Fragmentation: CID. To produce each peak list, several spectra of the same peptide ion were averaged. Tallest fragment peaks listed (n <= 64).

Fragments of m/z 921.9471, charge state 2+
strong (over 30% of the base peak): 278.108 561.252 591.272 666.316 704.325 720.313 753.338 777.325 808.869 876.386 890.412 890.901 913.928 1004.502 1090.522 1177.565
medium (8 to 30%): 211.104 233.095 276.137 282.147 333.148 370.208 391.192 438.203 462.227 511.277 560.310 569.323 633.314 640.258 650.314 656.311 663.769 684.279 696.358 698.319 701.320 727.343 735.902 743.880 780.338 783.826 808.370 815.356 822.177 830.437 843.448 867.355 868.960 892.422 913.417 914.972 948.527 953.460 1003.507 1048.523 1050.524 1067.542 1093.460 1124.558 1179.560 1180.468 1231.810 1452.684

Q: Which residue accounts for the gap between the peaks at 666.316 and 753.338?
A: Subtraction gives 87.022, which matches the residue mass of serine (S) (87.032).

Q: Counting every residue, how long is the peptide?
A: Length: 16 residues.

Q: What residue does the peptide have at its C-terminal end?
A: Lysine, K.

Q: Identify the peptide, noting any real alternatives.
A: LNYFQSSILGEENSNK, 0.99

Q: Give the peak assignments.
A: 777.325 = y7; 890.412 = y8; 1177.565 = y11; 808.869 = y14²⁺ iso1; 666.316 = b5; 591.272 = y5; 1090.522 = y10; 720.313 = y6; 913.928 = p-NH3²⁺ iso1; 753.338 = b6; 1452.684 = y13; 953.460 = b8; 1048.523 = b9-H2O; 462.227 = y4; 1003.507 = y9; 391.192 = b3; 808.370 = y14²⁺; 913.417 = p-NH3²⁺; 211.104 = b2-NH3

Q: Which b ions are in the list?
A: b3, b5, b6 and b8.

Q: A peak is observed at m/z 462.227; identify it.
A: The peak at m/z 462.227 is y4: the last 4 residues (NSNK), charge 1+.

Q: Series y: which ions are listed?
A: y4, y5, y6, y7, y8, y9, y10, y11, y13 and y14.